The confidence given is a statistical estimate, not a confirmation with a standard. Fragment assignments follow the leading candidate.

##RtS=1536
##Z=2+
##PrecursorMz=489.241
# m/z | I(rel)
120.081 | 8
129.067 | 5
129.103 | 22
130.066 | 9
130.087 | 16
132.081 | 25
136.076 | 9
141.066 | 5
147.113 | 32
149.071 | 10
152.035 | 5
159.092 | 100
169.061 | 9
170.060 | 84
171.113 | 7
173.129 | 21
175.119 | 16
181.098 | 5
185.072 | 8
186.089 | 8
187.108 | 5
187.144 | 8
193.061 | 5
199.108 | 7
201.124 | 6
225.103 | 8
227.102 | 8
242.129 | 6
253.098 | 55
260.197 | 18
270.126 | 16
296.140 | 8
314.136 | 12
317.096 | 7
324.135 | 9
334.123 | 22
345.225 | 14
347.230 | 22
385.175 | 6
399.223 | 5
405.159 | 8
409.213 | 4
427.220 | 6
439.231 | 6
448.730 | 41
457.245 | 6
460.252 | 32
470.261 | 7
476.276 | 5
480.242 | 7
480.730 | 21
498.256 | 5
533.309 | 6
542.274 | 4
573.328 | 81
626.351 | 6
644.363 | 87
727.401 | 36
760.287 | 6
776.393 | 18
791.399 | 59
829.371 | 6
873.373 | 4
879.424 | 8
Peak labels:
147.113 → y1
260.197 → y2
347.230 → y3
476.276 → y4
573.328 → y5
644.363 → y6
791.399 → y7
334.123 → b2
405.159 → b3
129.103 → y1-H2O
130.087 → y1-NH3
626.351 → y6-H2O
727.401 → y7-CH4SO
270.126 → b2-CH4SO
457.245 → prec-CH4SO(2+)
480.242 → prec-H2O(2+)
480.730 → prec-NH3(2+)
173.129 → internal SL-CO
199.108 → internal PE-CO
201.124 → internal SL
227.102 → internal PE
314.136 → internal PES
385.175 → internal APES
427.220 → internal PESL
159.092 → imm W
Call: WM[+15.9949]APESLK
Conf.: 99%
Other possibilities: none found
Monoisotopic mass: 976.4688 Da
Intensity explained: 56%
Bonds covered: 7 of 7

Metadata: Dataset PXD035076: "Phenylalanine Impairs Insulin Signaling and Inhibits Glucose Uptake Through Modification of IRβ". The sample analysed here came from Homo sapiens. The sample: strain: HepG2; material: cells; genotype: ectopic expression of FLAG-tagged insulin receptor; extract: anti-FLAG immunoprecipitation of insulin receptor, on-bead trypsin digest. Proteins were cut into peptides with trypsin. Recorded with HCD fragmentation (instrument: Orbitrap Fusion Lumos).